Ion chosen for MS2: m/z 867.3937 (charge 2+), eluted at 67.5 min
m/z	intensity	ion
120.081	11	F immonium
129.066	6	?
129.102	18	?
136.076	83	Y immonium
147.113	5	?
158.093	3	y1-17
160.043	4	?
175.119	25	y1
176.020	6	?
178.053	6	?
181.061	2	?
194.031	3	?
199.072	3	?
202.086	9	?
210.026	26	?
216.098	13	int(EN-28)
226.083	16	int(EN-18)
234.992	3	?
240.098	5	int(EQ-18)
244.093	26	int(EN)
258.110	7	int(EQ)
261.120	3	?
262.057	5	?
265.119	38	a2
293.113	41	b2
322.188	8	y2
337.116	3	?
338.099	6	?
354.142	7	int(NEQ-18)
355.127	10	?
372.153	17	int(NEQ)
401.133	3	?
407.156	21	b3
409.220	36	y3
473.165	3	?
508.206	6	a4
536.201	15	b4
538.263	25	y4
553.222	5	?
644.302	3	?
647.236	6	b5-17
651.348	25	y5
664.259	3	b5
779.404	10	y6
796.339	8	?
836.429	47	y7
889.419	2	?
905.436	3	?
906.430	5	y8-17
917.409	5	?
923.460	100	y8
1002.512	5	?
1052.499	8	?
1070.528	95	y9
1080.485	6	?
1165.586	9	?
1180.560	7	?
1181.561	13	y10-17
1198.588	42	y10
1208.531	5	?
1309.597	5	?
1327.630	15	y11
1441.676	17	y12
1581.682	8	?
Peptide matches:
* YENEQFSGQLESFR (confidence 99%)
Elemental formula: C76H108N20O27
Error: +2.1 ppm
Explained intensity: 79%
Organism: Toxoplasma gondii
Order not shown by the fragments: Y1-E2

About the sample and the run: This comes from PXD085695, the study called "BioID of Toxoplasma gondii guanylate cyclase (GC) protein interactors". The sample originates from Toxoplasma gondii RH. Sample details: strain: RH; material: tachyzoites (purified from human foreskin fibroblasts); treatment: biotin 160 µM; time: 18 h; medium: D10 medium on human foreskin fibroblasts; extract: streptavidin pull-down of biotinylated proteins, on-bead trypsin digest. The protease used was trypsin. Instrument: Q Exactive.